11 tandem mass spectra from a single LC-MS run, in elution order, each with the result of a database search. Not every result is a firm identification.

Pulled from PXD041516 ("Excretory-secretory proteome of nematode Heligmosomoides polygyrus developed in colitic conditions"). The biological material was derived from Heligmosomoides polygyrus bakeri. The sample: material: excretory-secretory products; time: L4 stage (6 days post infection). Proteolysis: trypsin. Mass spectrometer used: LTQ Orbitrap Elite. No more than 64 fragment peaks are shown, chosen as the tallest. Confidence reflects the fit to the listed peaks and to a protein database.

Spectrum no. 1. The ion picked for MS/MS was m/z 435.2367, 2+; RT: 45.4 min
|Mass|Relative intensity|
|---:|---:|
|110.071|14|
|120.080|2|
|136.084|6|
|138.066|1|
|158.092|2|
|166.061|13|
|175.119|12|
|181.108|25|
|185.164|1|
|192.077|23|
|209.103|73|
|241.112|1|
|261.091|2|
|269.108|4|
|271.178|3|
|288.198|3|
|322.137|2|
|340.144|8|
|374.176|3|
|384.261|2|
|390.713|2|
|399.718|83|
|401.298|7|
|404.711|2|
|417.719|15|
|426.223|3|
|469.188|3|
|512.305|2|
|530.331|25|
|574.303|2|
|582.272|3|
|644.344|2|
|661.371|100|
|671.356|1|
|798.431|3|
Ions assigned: -
ID: unassigned

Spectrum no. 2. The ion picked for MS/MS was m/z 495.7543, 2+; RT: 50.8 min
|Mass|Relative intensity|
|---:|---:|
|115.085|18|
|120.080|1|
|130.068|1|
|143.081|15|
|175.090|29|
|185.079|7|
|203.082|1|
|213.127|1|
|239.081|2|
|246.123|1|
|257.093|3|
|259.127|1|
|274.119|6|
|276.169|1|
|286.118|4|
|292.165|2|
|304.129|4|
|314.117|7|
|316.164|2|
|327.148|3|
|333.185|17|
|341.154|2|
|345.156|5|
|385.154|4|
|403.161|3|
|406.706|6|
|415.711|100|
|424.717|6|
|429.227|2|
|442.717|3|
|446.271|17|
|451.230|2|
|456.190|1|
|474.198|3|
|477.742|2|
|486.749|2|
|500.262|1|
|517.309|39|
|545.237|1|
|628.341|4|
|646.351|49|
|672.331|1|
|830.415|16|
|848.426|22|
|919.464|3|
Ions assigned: -
ID: none found

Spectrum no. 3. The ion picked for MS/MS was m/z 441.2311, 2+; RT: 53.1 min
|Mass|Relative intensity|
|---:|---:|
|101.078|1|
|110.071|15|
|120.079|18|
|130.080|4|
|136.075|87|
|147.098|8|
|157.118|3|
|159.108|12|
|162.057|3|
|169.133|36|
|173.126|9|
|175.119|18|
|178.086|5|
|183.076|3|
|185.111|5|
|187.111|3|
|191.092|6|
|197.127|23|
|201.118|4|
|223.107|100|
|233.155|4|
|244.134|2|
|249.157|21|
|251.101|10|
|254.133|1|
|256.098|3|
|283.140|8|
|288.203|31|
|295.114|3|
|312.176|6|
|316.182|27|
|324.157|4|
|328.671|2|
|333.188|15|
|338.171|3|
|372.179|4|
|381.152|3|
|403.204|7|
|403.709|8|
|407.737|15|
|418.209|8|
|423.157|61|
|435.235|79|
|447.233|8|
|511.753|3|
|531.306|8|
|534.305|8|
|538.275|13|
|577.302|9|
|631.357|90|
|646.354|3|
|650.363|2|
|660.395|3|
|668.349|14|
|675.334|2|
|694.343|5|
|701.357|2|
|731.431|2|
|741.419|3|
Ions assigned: -
ID: unknown

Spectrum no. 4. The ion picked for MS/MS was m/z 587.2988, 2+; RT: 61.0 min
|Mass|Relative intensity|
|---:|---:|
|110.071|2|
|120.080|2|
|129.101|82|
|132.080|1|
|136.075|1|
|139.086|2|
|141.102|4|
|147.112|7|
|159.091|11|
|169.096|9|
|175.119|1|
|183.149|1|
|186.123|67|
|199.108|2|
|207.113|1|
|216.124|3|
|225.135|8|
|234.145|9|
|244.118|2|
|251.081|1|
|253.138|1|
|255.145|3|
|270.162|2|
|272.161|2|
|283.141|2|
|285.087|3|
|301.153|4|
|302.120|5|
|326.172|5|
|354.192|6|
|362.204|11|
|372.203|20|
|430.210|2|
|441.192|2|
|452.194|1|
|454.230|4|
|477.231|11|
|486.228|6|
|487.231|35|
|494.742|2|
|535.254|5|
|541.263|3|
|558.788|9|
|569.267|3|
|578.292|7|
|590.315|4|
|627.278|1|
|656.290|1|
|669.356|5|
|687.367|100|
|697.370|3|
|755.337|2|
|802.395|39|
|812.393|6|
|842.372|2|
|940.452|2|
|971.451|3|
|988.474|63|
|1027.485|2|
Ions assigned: -
ID: unassigned

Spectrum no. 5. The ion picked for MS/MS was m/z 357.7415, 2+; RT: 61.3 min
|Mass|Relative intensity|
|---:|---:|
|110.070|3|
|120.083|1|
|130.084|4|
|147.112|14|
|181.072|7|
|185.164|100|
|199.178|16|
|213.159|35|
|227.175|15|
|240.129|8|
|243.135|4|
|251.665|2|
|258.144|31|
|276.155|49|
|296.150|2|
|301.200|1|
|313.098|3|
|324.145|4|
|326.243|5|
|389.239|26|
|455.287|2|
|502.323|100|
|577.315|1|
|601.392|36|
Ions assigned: -
ID: none found

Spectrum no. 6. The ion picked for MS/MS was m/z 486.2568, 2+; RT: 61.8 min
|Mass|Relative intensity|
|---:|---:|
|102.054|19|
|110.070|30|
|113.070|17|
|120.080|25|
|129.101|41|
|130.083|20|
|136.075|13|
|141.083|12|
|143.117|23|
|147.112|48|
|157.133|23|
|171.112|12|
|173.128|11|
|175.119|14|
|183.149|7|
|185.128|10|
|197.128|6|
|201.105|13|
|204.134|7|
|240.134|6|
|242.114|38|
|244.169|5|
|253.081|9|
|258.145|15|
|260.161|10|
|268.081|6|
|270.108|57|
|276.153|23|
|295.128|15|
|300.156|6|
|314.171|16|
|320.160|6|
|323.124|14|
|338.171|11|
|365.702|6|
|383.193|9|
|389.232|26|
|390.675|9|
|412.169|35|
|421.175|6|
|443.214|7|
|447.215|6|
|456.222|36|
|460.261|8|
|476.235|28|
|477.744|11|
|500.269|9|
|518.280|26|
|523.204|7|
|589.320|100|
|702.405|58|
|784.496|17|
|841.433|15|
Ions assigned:
589.320	y5
702.405	y6
270.108	b3
147.112	y1
129.101	y1-H2O
242.114	a3
389.232	y3
518.280	y4
157.133	internal-IA-CO
143.117	internal-GI-CO
276.153	y2
102.054	imm(E)
314.171	internal-IAE
258.145	y2-H2O
171.112	internal-GI
477.744	prec-NH3++
185.128	internal-IA
383.193	b4
500.269	y4-H2O
253.081	b3-NH3
443.214	internal-AELE
ID: [Gln->pyro-Glu]-QTGIAELEK
Probability correct: 95%
Calculated monoisotopic mass: 970.4971 Da
Intensity explained: 58%
Bond coverage: 6 of 8
Protein: BHLH domain-containing protein (HPBE_LOCUS3697, A0A183FC04)
Location: 68-76

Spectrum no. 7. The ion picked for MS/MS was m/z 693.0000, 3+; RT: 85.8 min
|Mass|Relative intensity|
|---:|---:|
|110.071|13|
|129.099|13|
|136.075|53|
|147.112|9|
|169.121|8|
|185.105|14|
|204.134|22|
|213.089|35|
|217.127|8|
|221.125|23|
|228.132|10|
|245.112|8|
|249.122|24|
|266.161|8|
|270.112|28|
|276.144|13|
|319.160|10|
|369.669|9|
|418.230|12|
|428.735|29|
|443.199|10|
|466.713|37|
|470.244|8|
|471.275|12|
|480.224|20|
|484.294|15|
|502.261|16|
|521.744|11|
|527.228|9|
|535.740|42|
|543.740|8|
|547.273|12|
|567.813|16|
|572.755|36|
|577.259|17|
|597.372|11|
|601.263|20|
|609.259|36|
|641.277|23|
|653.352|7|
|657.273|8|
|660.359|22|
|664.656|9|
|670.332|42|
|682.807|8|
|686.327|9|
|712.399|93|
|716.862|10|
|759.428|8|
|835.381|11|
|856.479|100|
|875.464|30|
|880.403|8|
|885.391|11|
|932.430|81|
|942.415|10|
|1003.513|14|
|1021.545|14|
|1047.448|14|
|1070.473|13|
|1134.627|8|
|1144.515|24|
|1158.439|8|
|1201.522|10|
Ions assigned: -
ID: unknown

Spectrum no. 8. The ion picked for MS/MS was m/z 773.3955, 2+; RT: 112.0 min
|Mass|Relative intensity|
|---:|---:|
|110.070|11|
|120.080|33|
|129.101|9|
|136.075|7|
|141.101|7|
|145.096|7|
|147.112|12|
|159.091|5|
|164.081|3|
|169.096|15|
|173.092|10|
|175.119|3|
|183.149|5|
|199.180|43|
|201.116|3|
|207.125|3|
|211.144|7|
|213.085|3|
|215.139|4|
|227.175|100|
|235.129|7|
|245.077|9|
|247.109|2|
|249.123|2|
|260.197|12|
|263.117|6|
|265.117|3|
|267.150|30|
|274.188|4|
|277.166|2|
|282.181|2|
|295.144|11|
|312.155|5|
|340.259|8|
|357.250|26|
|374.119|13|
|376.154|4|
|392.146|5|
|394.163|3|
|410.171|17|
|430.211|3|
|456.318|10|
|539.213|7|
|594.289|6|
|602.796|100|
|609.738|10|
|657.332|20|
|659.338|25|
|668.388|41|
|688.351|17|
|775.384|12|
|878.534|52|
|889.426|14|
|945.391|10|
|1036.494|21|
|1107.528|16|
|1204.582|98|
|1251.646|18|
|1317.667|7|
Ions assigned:
878.534	y8
120.080	imm(F)
267.150	a2
357.250	y3
1251.646	y11
410.171	b3
374.119	internal-DEE
260.197	y2
147.112	y1
295.144	b2
456.318	y4
129.101	y1-H2O
539.213	b4
392.146	internal-FDE
312.155	internal-PDV
ID: FFDEEPIPDVPLK
Probability correct: 99%
Calculated monoisotopic mass: 1544.7763 Da
Intensity explained: 28%
Bond coverage: 8 of 12
Protein: PKS_ER domain-containing protein (HPBE_LOCUS6820, A0A3P8BD51)
Location: 22-34

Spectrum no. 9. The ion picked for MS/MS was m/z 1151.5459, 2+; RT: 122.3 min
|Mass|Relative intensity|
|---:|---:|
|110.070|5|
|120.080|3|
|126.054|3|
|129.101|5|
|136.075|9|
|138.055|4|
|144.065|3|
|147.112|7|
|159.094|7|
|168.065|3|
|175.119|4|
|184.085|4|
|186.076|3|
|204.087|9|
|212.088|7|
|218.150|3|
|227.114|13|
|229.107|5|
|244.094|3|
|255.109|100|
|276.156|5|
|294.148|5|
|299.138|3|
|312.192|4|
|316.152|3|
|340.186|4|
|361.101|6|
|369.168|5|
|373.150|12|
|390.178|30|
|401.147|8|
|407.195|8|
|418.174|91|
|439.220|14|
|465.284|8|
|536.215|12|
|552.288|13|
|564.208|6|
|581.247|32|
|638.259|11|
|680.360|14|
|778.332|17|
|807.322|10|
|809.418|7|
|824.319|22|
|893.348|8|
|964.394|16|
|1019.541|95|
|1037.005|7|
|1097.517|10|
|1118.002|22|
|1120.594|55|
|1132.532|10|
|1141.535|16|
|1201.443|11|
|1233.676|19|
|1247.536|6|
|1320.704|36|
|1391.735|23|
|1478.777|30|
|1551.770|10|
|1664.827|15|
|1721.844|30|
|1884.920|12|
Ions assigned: -
ID: not identified

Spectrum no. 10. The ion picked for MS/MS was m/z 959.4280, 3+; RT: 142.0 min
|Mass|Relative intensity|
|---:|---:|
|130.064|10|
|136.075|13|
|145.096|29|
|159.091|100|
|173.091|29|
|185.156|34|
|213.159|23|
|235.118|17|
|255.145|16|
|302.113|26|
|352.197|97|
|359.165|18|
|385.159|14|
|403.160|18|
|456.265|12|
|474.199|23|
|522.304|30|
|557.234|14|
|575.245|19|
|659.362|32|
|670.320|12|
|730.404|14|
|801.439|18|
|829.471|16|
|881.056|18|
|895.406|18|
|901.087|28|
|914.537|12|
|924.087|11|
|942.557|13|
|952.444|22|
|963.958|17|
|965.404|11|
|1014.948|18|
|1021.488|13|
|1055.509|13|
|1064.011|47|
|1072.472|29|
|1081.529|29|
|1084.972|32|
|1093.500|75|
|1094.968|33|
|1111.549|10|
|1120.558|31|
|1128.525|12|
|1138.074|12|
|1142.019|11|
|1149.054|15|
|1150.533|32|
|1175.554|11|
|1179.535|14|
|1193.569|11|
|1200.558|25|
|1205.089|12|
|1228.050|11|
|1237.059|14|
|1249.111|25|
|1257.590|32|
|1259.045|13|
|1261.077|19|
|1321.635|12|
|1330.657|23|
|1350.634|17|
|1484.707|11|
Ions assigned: -
ID: none found

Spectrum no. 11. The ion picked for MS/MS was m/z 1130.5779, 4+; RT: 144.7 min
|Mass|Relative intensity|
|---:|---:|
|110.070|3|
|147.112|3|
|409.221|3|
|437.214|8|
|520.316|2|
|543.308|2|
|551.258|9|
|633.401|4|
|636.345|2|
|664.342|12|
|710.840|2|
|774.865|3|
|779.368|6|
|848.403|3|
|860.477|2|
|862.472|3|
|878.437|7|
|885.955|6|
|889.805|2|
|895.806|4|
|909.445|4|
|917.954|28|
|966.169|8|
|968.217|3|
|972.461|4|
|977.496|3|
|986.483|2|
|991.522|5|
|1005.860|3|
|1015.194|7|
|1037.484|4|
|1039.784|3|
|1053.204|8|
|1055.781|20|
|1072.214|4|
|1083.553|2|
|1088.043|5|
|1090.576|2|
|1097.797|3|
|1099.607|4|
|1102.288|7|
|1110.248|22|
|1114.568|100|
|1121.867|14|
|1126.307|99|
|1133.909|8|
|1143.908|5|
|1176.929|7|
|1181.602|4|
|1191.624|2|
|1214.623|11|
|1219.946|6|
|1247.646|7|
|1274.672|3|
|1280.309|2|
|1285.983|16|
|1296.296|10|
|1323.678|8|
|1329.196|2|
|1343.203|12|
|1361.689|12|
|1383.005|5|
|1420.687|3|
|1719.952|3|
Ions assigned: -
ID: unassigned